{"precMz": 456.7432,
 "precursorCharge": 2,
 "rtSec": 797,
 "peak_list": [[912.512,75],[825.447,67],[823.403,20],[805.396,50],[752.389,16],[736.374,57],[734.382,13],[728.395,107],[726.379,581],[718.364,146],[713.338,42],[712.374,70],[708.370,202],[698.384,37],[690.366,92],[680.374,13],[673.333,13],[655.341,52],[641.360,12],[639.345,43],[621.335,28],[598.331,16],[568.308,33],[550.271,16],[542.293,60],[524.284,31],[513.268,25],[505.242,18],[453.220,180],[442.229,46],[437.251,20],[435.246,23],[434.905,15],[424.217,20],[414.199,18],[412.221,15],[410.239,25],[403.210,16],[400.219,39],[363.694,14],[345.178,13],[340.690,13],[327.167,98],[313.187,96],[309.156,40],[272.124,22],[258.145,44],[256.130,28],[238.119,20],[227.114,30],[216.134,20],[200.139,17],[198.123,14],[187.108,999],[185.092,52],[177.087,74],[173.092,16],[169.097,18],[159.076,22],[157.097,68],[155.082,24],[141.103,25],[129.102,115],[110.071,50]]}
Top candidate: SPSKPASAPA
Probability correct: 0.99
Monoisotopic mass: 911.4712 Da | Precursor mass error: +0.7 ppm | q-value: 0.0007 | From protein: Microtubule-associated protein 4 (MAP4, P27816) | Protein's organism: Homo sapiens | Precursor neutral mass: 911.472 Da
Assigned peaks: 157.097 a2 | 159.076 internal AS | 169.097 y2-H2O | 185.092 b2 | 187.108 y2 | 198.123 internal SK-H2O | 216.134 internal SK | 238.119 internal PAS-H2O | 256.130 internal PAS | 258.145 y3 | 272.124 b3 | 313.187 internal PSK | 327.167 y4-H2O | 345.178 y4 | 363.694 b8^2+ | 400.219 b4 | 403.210 b9-H2O^2+ | 410.239 internal PSKP | 412.221 b9^2+ | 424.217 internal PASAP | 513.268 y6 | 568.308 b6 | 641.360 y7 | 655.341 b7 | 698.384 a8 | 708.370 b8-H2O | 726.379 b8 | 728.395 y8 | 825.447 y9

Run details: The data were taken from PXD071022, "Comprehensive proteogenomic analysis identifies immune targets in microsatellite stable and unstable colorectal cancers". Sample origin: Homo sapiens. Sample conditions: material: primary tumor tissue (colon); clinical group: colorectal adenocarcinoma; extract: HLA class I peptides (W6/32 immunoprecipitation). These peptides were analyzed without prior protease digestion. Data acquired on Orbitrap Ascend.